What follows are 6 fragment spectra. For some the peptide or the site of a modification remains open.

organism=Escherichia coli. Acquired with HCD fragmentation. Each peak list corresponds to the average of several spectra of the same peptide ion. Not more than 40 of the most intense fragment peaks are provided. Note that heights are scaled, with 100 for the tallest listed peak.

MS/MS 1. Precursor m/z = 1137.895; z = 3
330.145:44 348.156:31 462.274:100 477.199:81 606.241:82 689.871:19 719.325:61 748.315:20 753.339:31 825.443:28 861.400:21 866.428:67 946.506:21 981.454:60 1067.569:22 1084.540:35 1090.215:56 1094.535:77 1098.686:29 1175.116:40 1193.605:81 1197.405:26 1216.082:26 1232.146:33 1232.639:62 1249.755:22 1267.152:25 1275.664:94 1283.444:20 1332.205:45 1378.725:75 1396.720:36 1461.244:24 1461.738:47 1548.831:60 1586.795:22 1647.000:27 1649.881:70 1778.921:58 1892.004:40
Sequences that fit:
1. AAPSYEELSN(deam)SQELLETGIKVIDLMC(cam)PFAKG (confidence 90%)
Molecular formula: C150H239N35O51S2; Matched intensity: 48%; Cleavages seen: 11 of 30; Order not shown by the fragments: A1-Y5, S11-Q12, E13-L14, G18-I19, K20-G31
Annotated peaks:
330.145 44 int. PSY-H2O
348.156 31 int. PSY
462.274 100 ?
477.199 81 int. PSYE
606.241 82 int. PSYEE
689.871 19 y12²⁺
719.325 61 int. PSYEEL
748.315 20 b7
753.339 31 ?
825.443 28 y15²⁺
861.400 21 b8
866.428 67 ?
946.506 21 y17²⁺
981.454 60 ?
1067.569 22 y19²⁺
1084.540 35 ?
1090.215 56 ?
1094.535 77 ?
1098.686 29 ?
1175.116 40 y21²⁺
1193.605 81 ?
1197.405 26 ?
1216.082 26 ?
1232.146 33 ?
1232.639 62 y22²⁺
1249.755 22 ?
1267.152 25 ?
1275.664 94 ?
1283.444 20 ?
1332.205 45 ?
1378.725 75 y12
1396.720 36 ?
1461.244 24 ?
1461.738 47 y26²⁺
1548.831 60 y14
1586.795 22 ?
1647.000 27 ?
1649.881 70 y15
1778.921 58 y16
1892.004 40 y17

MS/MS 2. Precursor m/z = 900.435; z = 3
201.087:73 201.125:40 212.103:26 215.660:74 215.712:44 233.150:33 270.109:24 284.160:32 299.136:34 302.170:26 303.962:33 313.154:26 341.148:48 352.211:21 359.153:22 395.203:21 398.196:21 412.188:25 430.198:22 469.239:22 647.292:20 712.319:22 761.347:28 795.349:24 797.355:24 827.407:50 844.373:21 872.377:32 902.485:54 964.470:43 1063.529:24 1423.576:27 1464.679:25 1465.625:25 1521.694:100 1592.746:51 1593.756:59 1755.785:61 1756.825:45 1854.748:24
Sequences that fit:
1. AEGTANTTVVYAGGDQTVHGHALDTTL (confidence 90%)
Molecular formula: C114H179N33O43; Matched intensity: 52%; Cleavages seen: 11 of 26; Order not shown by the fragments: A1-E2, G3-T4, N6-V10, G14-T17, G20-T25, T26-L27
Annotated peaks:
201.087 73 b2
201.125 40 ?
212.103 26 ?
215.660 74 ?
215.712 44 ?
233.150 33 y2
270.109 24 ?
284.160 32 int. TTV-H2O
299.136 34 ?
302.170 26 int. TTV
303.962 33 ?
313.154 26 ?
341.148 48 b4-H2O
352.211 21 ?
359.153 22 b4
395.203 21 int. TVHG
398.196 21 ?
412.188 25 b5-H2O
430.198 22 b5
469.239 22 ?
647.292 20 ?
712.319 22 ?
761.347 28 y15²⁺
795.349 24 ?
797.355 24 ?
827.407 50 y8
844.373 21 ?
872.377 32 ?
902.485 54 ?
964.470 43 y9
1063.529 24 y10
1423.576 27 ?
1464.679 25 y14
1465.625 25 ?
1521.694 100 y15
1592.746 51 y16
1593.756 59 y16+i
1755.785 61 y17
1756.825 45 ?
1854.748 24 ?

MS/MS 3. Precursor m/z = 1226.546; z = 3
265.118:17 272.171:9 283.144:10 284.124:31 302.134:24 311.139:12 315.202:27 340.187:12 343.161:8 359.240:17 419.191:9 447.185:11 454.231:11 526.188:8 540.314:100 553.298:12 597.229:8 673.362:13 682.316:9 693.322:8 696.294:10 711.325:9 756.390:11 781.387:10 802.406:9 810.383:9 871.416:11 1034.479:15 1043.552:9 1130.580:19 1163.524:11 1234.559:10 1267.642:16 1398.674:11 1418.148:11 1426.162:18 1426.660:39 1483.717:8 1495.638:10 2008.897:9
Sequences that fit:
1. AETYFVALDDTGHVIN(deam)SGYQTC(cam)AEYDTDPQAPK (confidence 90%)
Molecular formula: C160H233N39O59S; Matched intensity: 50%; Cleavages seen: 9 of 32; Order not shown by the fragments: A1-T3, Y4-Q20, T21-C22, T27-D28, P29-Q30, A31-K33
Annotated peaks:
265.118 17 int. TY
272.171 9 ?
283.144 10 int. YF-CO
284.124 31 b3-H2O
302.134 24 b3
311.139 12 int. YF
315.202 27 y3
340.187 12 ?
343.161 8 ?
359.240 17 ?
419.191 9 ?
447.185 11 b4-H2O
454.231 11 ?
526.188 8 ?
540.314 100 y5
553.298 12 ?
597.229 8 ?
673.362 13 ?
682.316 9 ?
693.322 8 b6-H2O
696.294 10 ?
711.325 9 ?
756.390 11 y7
781.387 10 ?
802.406 9 ?
810.383 9 ?
871.416 11 y8
1034.479 15 y9
1043.552 9 ?
1130.580 19 ?
1163.524 11 y10
1234.559 10 y11
1267.642 16 ?
1398.674 11 ?
1418.148 11 ?
1426.162 18 ?
1426.660 39 ?
1483.717 8 ?
1495.638 10 y13
2008.897 9 ?

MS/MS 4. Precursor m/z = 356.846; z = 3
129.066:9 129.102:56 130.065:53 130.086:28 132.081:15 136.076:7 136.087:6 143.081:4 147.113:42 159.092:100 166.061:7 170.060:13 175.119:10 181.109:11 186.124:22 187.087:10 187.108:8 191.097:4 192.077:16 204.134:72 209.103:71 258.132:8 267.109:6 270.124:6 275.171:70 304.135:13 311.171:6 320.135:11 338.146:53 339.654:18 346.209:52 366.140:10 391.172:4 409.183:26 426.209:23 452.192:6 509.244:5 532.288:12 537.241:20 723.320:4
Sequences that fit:
1. AHEAQWAAGK (confidence 99%)
Molecular formula: C47H69N15O14; Matched intensity: 76%; Cleavages seen: 8 of 9; Order not shown by the fragments: A1-H2
Annotated peaks:
129.066 9 int. AG
129.102 56 y1-H2O
130.065 53 ?
130.086 28 y1-NH3
132.081 15 ?
136.076 7 ?
136.087 6 ?
143.081 4 int. AA
147.113 42 y1
159.092 100 W immonium
166.061 7 ?
170.060 13 ?
175.119 10 ?
181.109 11 a2
186.124 22 y2-H2O
187.087 10 ?
187.108 8 y2-NH3
191.097 4 ?
192.077 16 ?
204.134 72 y2
209.103 71 b2
258.132 8 y5-NH3²⁺
267.109 6 int. HE
270.124 6 ?
275.171 70 y3
304.135 13 ?
311.171 6 ?
320.135 11 b3-H2O
338.146 53 b3
339.654 18 ?
346.209 52 y4
366.140 10 ?
391.172 4 b4-H2O
409.183 26 b4
426.209 23 ?
452.192 6 ?
509.244 5 a5
532.288 12 y5
537.241 20 b5
723.320 4 b6

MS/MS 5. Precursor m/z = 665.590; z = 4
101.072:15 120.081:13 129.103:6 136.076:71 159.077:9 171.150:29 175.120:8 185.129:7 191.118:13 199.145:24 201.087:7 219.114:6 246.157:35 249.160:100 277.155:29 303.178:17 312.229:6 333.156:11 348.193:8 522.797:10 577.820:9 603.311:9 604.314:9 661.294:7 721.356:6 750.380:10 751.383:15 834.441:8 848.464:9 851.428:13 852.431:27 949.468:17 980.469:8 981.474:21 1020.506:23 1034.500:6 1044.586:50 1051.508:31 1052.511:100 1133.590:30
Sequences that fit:
1. AFN(deam)LPTKLPEGYHTLTLTQDDQR (confidence 60%)
2. other (confidence 40%)
Annotated peaks:
101.072 15 Q immonium
120.081 13 F immonium
129.103 6 ?
136.076 71 Y immonium
159.077 9 ?
171.150 29 ?
175.120 8 y1
185.129 7 ?
191.118 13 a2
199.145 24 ?
201.087 7 y3-NH3²⁺
219.114 6 b2
246.157 35 ?
249.160 100 ?
277.155 29 ?
303.178 17 y2
312.229 6 ?
333.156 11 ?
348.193 8 ?
522.797 10 ?
577.820 9 ?
603.311 9 ?
604.314 9 ?
661.294 7 y5
721.356 6 ?
750.380 10 ?
751.383 15 ?
834.441 8 ?
848.464 9 ?
851.428 13 ?
852.431 27 ?
949.468 17 ?
980.469 8 ?
981.474 21 ?
1020.506 23 ?
1034.500 6 ?
1044.586 50 ?
1051.508 31 ?
1052.511 100 ?
1133.590 30 ?

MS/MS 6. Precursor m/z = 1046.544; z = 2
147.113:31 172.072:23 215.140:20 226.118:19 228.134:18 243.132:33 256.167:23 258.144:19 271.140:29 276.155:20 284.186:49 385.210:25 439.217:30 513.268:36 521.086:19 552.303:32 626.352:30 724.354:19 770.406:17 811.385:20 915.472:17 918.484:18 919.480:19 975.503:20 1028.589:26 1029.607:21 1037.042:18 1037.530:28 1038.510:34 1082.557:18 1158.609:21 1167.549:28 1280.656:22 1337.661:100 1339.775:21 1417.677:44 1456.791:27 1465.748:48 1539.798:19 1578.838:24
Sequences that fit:
1. AALEQ(deam)LKGLENLSGDLYEK (confidence 98%)
Molecular formula: C92H150N22O33; Matched intensity: 55%; Cleavages seen: 15 of 18; Order not shown by the fragments: N11-L12, G14-D15
Annotated peaks:
147.113 31 y1
172.072 23 ?
215.140 20 int. LE-CO
226.118 19 ?
228.134 18 int. NL
243.132 33 int. LE
256.167 23 b3
258.144 19 y2-H2O
271.140 29 ?
276.155 20 y2
284.186 49 ?
385.210 25 b4
439.217 30 y3
513.268 36 ?
521.086 19 ?
552.303 32 y4
626.352 30 ?
724.354 19 y6
770.406 17 ?
811.385 20 y7
915.472 17 ?
918.484 18 ?
919.480 19 ?
975.503 20 y17²⁺
1028.589 26 ?
1029.607 21 ?
1037.042 18 ?
1037.530 28 precursor-H2O²⁺
1038.510 34 y9
1082.557 18 ?
1158.609 21 ?
1167.549 28 y10
1280.656 22 y11
1337.661 100 y12
1339.775 21 ?
1417.677 44 ?
1456.791 27 ?
1465.748 48 y13
1539.798 19 ?
1578.838 24 y14